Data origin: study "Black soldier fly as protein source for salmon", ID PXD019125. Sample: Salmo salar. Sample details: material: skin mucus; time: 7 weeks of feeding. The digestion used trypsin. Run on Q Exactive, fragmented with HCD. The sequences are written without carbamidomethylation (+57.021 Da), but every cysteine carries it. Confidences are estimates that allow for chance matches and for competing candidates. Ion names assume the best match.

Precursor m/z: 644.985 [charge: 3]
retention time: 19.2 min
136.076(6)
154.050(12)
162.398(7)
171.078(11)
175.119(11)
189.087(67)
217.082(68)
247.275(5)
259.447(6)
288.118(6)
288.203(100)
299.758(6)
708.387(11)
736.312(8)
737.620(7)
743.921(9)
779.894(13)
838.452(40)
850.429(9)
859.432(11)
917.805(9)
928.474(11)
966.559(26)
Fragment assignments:
y1 +R 175.119
y2 +L 288.203
y7 838.452
b2 +SE 217.082
b3 +A 288.118
y16-NH3 2+ 850.429
a2 189.087
Imm-Y 136.076
Best match: SEASGSGVEYKAQHVDLR
Confidence: 0.90
PTMs: none | Formula: C81H129N25O30 | Monoisotopic mass: 1931.9337 Da | Matched intensity: 67% | Cleavages seen: 5 of 17 | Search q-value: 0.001 | From protein: Bryoporin isoform X2 (LOC106601040, A0A1S3R8D0) | Location: 199-216 | Organism: Salmo salar